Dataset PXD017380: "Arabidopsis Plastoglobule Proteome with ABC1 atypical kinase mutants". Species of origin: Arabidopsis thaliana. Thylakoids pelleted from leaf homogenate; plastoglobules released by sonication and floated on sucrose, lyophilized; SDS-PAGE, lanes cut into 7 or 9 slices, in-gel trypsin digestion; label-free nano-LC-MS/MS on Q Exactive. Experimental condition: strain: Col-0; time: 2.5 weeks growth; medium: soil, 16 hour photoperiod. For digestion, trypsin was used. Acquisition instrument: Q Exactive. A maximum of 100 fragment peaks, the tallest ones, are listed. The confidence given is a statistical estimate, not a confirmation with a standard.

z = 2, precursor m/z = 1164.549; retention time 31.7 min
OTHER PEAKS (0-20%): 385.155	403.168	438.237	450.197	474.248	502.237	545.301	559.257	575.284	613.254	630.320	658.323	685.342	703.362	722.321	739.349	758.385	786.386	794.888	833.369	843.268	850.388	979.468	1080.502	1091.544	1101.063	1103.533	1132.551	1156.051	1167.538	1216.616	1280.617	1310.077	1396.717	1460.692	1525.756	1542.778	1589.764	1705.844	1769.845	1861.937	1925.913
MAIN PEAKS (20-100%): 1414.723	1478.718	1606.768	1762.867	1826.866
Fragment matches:
545.301,y4
703.362,y6 +GT
979.468,y8 +EM[+15.9949]
1080.502,y9 +T
1167.538,y10 +S
1280.617,y11 +L
1478.718,y13 +PT
1606.768,y14 +Q
1769.845,y15 +Y
1826.866,y16 +G
1925.913,y17 +V
403.168,b4
502.237,b5 +V
559.257,b6 +G
722.321,b7 +Y
850.388,b8 +Q
833.369,y7-NH3
1103.533,y10-CH4SO
1216.616,y11-CH4SO
1414.723,y13-CH4SO
1542.778,y14-CH4SO
1589.764,y14-NH3
794.888,y14-H2O++
1705.844,y15-CH4SO
1762.867,y16-CH4SO
1861.937,y17-CH4SO
385.155,b4-H2O
438.237,b5-CH4SO
658.323,b7-CH4SO
786.386,b8-CH4SO
1460.692,b14-H2O
1132.551,precursor-CH4SO++
1156.051,precursor-NH3++
575.284,internal-PSAVGY
Candidate sequences:
  M[+15.9949]PSAVGYQPTLSTEM[+15.9949]GTLQER - 0.99
Modifications: oxidation on M1 and oxidation on M15
Elemental formula: C97H158N26O36S2
Intensity explained: 93%
Bonds covered: 11 of 20
Taxon: Arabidopsis thaliana
Order not shown by the fragments: M1-A4, P9-T10, E14-M15, G16-T17, L18-R21